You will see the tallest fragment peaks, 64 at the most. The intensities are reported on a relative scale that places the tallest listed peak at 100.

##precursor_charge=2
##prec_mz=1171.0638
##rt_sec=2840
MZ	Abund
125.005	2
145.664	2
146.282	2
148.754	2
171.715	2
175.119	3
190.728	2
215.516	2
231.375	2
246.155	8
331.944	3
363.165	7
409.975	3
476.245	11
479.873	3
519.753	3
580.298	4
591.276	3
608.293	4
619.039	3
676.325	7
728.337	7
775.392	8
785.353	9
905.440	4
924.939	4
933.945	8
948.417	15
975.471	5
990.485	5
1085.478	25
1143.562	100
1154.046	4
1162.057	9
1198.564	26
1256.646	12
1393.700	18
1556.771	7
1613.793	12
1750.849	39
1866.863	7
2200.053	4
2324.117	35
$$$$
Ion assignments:
175.119 → y1
246.155 → y2
676.325 → y6
775.392 → y7
975.471 → y9
1143.562 → y11
1256.646 → y12
1393.700 → y13
1556.771 → y14
1613.793 → y15
1750.849 → y16
363.165 → b3
476.245 → b4
591.276 → b5
728.337 → b6
785.353 → b7
948.417 → b8
1085.478 → b9
1198.564 → b10
1162.057 → precursor-H2O(2+)
Ranked matches:
* SFQIDHGYHIPAAEVAETEAR (99%)
Mods: none; Theoretical neutral mass: 2340.1135 Da; Share of listed intensity explained: 74%; Bonds covered: 13 of 20; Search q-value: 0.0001; From protein: Probable quinol oxidase subunit 1 (qoxB, Q99V37); Protein positions: 626-646; Species: Staphylococcus aureus; Residues the ladder does not order: S1-Q3, P11-A12, A13-E14, A16-E19

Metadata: Sample origin: Staphylococcus aureus. Sample details: extract: insoluble protein fraction, trypsin digest. Protease: trypsin. Tandem mass spectra were obtained on Q Exactive.